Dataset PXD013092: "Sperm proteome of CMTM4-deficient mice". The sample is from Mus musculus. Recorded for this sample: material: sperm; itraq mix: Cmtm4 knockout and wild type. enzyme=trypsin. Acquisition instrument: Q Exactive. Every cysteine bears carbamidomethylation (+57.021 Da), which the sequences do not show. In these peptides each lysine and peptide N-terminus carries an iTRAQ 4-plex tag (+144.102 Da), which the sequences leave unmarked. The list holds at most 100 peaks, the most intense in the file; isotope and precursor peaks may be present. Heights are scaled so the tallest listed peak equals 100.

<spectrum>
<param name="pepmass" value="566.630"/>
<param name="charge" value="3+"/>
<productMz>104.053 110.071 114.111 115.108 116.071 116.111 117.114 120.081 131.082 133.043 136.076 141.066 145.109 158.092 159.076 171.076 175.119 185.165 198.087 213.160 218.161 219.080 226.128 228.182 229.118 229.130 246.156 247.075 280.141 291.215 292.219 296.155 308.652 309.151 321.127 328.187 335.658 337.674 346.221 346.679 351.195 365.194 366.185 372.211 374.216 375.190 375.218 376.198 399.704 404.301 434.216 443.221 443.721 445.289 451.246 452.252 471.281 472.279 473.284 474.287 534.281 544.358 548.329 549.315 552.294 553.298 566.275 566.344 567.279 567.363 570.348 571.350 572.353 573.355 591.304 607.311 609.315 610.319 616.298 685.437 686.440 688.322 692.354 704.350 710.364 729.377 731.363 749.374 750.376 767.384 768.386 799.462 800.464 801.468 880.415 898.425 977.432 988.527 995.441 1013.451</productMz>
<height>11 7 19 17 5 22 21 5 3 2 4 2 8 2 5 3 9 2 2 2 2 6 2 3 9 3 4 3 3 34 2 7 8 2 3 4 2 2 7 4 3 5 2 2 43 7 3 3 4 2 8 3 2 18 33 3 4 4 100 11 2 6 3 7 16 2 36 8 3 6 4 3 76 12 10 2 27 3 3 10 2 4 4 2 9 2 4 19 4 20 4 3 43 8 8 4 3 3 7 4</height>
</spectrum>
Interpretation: TGAVVIDMGTGTCK (very strong, 99%)
Mods: only the fixed ones | Monoisotopic mass: 1696.8732 Da | Explained intensity: 79% | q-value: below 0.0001 | Protein match: Actin-like protein 9 (Actl9, Q8CG27) | Order not fixed by the main ion series: G2-A3
Interpreted peaks:
* 473.284 = b4
* 572.353 = b5
* 800.464 = b7
* 374.216 = b3
* 291.215 = y1
* 451.246 = y2
* 609.315 = y4
* 116.111 = reporter ion
* 117.114 = reporter ion
* 767.384 = y6
* 749.374 = y6-H2O
* 114.111 = reporter ion
* 445.289 = a4
* 115.108 = reporter ion
* 552.294 = y3
* 573.355 = b5 M+1
* 104.053 = immonium M
* 474.287 = b4 M+1
* 685.437 = b6
* 591.304 = y4-H2O
* 710.364 = y5
* 229.118 = int ID
* 801.468 = b7 M+1
* 434.216 = y2-NH3
* 145.109 = tag ion
* 880.415 = y7-H2O
* 375.190 = y6-H2O^2
* 296.155 = y4-H2O^2
* 346.221 = a3
* 995.441 = y8-H2O
* 544.358 = a5
* 219.080 = int DM-CO
* 159.076 = int GT
* 328.187 = int VID
* 750.376 = y6-H2O M+1
* 898.425 = y7
* 1013.451 = y8
* 246.156 = b1
* 346.679 = y5-H2O^2
* 768.386 = y6 M+1
* 692.354 = y5-H2O
* 131.082 = int GT-CO
* 375.218 = b3 M+1
* 610.319 = y4 M+1
* 247.075 = int DM
* 988.527 = b9
* 452.252 = y2 M+1
* 686.440 = b6 M+1
* 185.165 = int VI-CO
* 292.219 = y1 M+1
* 226.128 = y2^2
* 141.066 = int GT-H2O
* 133.043 = immonium C(cam)
* 218.161 = a1
* 534.281 = y3-H2O
* 553.298 = y3 M+1
* 213.160 = int VI